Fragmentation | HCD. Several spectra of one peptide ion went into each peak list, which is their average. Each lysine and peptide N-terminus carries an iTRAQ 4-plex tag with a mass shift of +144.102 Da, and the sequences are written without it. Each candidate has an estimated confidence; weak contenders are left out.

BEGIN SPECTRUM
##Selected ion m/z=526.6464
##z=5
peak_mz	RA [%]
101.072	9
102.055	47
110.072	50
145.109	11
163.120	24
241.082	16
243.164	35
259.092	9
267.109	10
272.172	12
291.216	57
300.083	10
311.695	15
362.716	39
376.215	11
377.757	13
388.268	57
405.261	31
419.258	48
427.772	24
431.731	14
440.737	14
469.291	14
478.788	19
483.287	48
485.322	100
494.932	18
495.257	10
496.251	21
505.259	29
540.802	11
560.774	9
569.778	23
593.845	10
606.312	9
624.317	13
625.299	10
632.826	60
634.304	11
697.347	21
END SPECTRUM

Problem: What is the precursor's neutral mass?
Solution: 2628.196 Da, i.e. (m/z − 1.00728) × 5.

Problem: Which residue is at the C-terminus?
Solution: Residue: lysine (K).

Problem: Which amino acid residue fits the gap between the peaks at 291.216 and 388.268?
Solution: The gap is 97.052, which matches proline (P), residue mass 97.053.

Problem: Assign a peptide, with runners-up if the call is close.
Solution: SKYGLQDS[Phospho]DEEEEEHPPK
Confidence: confident

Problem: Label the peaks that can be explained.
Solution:
Q immonium	101.072
E immonium	102.055
H immonium	110.072
tag ion	145.109
internal EE-H2O	241.082
y3^2	243.164
internal EE	259.092
internal EH	267.109
y1	291.216
y4^2	311.695
b4^2	362.716
y5^2	376.215
y2	388.268
b5^2	419.258
y6-H2O^2	431.731
y6^2	440.737
b6^2	483.287
y3	485.322
y7-H2O^2	496.251
y7^2	505.259
b7^2	540.802
y8-H2O^2	560.774
y8^2	569.778
y9-H2O^2	625.299
b9-H3PO4^2	632.826
y9^2	634.304
b10-H3PO4^2	697.347

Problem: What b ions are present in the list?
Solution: b4, b5, b6 and b7.

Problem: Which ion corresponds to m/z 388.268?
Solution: You are looking at y2 at m/z 388.268, which corresponds to the last 2 residues (PK), charge 1+.

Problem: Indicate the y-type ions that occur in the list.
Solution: y1, y2, y3, y4, y5, y6, y7, y8 and y9.

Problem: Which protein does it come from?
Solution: Nuclear pore complex protein Nup98-Nup96 (Nup98, Q6PFD9), residues 881 to 898.